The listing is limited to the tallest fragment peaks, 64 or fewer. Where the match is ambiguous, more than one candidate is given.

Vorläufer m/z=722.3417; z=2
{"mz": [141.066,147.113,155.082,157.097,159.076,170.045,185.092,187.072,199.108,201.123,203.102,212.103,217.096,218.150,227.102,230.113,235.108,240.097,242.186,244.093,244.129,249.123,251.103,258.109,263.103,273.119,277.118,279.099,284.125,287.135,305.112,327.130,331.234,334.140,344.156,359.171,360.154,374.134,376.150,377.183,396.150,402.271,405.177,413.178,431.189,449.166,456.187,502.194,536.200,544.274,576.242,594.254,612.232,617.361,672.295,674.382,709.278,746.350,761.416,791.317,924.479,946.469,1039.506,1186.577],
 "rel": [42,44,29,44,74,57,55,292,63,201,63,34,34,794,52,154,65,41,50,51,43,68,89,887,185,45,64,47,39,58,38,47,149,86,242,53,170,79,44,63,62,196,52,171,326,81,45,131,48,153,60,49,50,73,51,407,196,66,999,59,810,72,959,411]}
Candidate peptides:
1. AGEFDYSGSQAIKA [99%]
Formula: C63H94N16O23; Calculated monoisotopic mass: 1442.6678 Da; Precursor error: +0.7 ppm; Share of listed intensity explained: 77%; Bonds covered: 9 of 13; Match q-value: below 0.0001; Protein: Multifunctional protein CAD (Cad, B2RQC6); Location: 409-422; Neutral mass: 1442.669 Da; Stretches of unproven order: A1-E3, S9-Q10, K13-A14
Marked peaks:
159.08	GE-CO internal
187.07	GE internal
201.12	y2-NH3
218.15	y2
230.11	a3
235.11	FD-CO internal
240.10	b3-H2O
242.19	IK internal
249.12	EF-CO internal
251.10	YS internal
258.11	b3
263.10	FD internal
273.12	GSQ internal
277.12	EF internal
279.10	DY internal
287.14	SQA internal
331.23	y3
334.14	GEF internal
344.16	GSQA internal
360.15	SGSQ internal
377.18	a4
402.27	y4
405.18	b4
449.17	GEFD internal
502.19	b5-H2O
617.36	y6
674.38	y7
761.42	y8
924.48	y9
1039.51	y10
1186.58	y11

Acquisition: Sample preparation did not include digestion with a protease. Mass spectrometer used: Q Exactive.